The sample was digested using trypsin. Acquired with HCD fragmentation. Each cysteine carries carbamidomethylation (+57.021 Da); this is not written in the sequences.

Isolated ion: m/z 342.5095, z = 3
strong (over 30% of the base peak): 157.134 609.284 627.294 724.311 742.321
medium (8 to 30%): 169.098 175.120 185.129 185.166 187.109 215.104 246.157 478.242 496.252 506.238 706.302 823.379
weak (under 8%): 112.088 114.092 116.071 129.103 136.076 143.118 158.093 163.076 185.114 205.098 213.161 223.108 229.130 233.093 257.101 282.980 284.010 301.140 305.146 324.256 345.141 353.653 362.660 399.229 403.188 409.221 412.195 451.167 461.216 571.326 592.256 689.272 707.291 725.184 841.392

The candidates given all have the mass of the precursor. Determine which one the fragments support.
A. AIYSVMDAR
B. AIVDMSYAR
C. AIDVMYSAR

B; AIVDMSYAR.

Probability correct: 99%
Identified fragments:
175.120,y1
246.157,y2
409.221,y3
496.252,y4
627.294,y5
742.321,y6
841.392,y7
185.129,b2
399.229,b4
158.093,y1-17
229.130,y2-17
478.242,y4-18
609.284,y5-18
305.146,y5-18^2
724.311,y6-18
362.660,y6-18^2
823.379,y7-18
412.195,y7-18^2
157.134,a2
185.166,int. IV-28
187.109,int. VD-28
213.161,int. IV
215.104,int. VD
112.088,R-17 immonium
136.076,Y immonium